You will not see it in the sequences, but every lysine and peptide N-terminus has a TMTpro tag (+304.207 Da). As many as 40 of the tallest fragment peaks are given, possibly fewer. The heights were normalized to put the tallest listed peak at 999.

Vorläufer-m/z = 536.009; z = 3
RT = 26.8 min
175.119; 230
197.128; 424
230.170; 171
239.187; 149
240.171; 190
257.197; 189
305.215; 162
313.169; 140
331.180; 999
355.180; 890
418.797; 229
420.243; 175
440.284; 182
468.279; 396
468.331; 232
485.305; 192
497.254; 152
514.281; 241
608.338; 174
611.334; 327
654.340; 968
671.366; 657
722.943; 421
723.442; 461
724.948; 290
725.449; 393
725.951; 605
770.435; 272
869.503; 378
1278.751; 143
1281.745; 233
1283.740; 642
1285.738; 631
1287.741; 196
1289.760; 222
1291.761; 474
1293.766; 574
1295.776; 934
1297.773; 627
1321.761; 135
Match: KVVHVPYR (secure)
Matched intensity: 21%; Backbone bonds with an ion: 4 of 7; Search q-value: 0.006; Protein: Kinesin-like protein KIF21B (KIF21B, O75037); Location: 316-323; Organism: Homo sapiens; Neutral mass: 1605.005 Da
Identified fragments: y(1) (175.119), y(5) (671.366), y(6) (770.435), y(7) (869.503), b(2)^2+ (418.797), b(3)^2+ (468.331), y(5)-NH3 (654.340), cleaved tag (305.215)

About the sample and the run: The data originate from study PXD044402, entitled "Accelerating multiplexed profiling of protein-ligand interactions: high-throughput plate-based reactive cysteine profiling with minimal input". Sample origin: Homo sapiens. Sample details: strain: HEK293T; material: cell lysate; extract: DBIA-labelled cysteine peptides, streptavidin enrichment. Digest: trypsin. Spectra were acquired by HCD fragmentation; the instrument was Orbitrap Eclipse.